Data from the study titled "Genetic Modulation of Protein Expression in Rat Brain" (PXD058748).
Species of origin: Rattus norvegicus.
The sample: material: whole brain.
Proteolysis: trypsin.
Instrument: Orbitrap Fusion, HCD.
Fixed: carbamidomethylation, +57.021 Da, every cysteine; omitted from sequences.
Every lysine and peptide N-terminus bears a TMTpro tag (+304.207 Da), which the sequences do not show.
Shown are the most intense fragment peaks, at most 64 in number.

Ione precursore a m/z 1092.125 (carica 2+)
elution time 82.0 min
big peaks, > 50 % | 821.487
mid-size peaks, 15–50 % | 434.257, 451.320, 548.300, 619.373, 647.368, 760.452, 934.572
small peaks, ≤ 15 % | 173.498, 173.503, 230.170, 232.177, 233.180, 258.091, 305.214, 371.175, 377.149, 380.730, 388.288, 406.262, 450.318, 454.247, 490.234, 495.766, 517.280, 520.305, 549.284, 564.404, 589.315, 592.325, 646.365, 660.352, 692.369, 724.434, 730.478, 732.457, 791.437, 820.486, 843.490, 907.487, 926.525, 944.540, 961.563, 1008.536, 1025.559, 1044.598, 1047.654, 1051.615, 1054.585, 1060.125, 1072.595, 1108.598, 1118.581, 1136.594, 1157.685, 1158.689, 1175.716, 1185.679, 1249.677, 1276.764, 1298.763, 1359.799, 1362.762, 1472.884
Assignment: ENVIM[Oxidation]TQILPCIK (confidence 99%)
Modifications: oxidation on M5
Molecular formula: C84[13C]14H169N19[15N]4O27S2
Theoretical neutral mass: 2182.2351 Da
Matched intensity: 86%
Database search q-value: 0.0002
Taxon: Rattus norvegicus
Observed mass: 2182.235 Da
Order taken from the database: none
Fragment annotation:
- 821.487: y4
- 647.368: b3
- 760.452: b4
- 451.320: y1
- 548.300: b2
- 934.572: y5
- 619.373: a3
- 434.257: b1
- 564.404: y2
- 732.457: a4
- 1072.595: b7-64
- 1185.679: b8-64
- 1060.125: precursor-64^2+
- 1249.677: b8
- 1136.594: b7
- 1298.763: b9-64
- 843.490: b5-64
- 305.214: whole tag
- 907.487: b5
- 724.434: y3
- 1362.762: b9
- 1047.654: y6
- 520.305: a2
- 258.091: int. PC
- 371.175: int. LPC
- 406.262: a1
- 1008.536: b6
- 1359.799: y9-64
- 944.540: b6-64
- 1175.716: y7
- 1276.764: y8
- 1158.689: y7-17
- 377.149: int. M[Oxidation]TQ
- 1108.598: a7
- 490.234: int. IM[Oxidation]TQ
- 1118.581: b7-18
- 1472.884: y10-64